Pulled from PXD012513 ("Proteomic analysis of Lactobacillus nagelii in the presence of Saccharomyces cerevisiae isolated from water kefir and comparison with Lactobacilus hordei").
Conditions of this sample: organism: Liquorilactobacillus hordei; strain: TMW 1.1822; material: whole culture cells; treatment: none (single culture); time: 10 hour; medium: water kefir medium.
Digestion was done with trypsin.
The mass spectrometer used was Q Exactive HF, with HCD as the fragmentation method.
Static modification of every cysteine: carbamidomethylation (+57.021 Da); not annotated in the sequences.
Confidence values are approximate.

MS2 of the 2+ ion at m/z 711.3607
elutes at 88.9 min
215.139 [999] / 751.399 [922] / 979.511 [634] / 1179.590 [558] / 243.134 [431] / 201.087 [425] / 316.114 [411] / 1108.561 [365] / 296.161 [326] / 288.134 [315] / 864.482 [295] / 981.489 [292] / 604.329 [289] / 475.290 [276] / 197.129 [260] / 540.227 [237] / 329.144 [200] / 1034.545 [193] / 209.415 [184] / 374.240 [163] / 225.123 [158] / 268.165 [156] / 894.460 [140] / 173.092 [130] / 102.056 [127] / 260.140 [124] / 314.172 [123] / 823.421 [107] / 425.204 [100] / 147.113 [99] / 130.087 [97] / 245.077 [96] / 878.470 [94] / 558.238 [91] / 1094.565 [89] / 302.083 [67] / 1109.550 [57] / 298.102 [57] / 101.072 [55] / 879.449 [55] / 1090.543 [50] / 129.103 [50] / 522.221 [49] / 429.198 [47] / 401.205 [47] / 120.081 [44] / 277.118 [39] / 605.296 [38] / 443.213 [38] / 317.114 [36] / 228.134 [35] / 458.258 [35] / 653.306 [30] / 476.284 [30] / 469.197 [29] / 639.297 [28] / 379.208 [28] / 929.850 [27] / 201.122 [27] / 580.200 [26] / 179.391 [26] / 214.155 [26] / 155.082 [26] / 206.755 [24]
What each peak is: 147.113 y1 | 374.240 y3 | 475.290 y4 | 604.329 y5 | 751.399 y6 | 864.482 y7 | 979.511 y8 | 1108.561 y9 | 1179.590 y10 | 243.134 b2 | 314.172 b3 | 443.213 b4 | 558.238 b5 | 129.103 y1-H2O | 130.087 y1-NH3 | 458.258 y4-NH3 | 1090.543 y9-H2O | 225.123 b2-H2O | 296.161 b3-H2O | 425.204 b4-H2O | 540.227 b5-H2O | 653.306 b6-H2O | 102.056 a1 | 215.139 a2 | 228.134 internal NI | 245.077 internal ED | 277.118 internal FE | 298.102 internal AED-H2O | 316.114 internal AED | 429.198 internal LAED | 120.081 Imm-F
Likeliest peptide: ELAEDIFETNIK (0.99)
Mods: none | Calculated mass: 1420.7086 Da | Matched intensity: 68% | Bonds covered: 9 of 11 | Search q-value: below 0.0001 | From protein: Cell division protein FtsA (ftsA, A0A3S6QPR8) | Residues: 339-350 | Protein's organism: Liquorilactobacillus hordei
Likely also present: AEQLSALADEFTK (2+), giving 201.087 b2 | 329.144 b3 | 639.297 y5 | 823.421 y7 | 894.460 y8 | 981.489 y9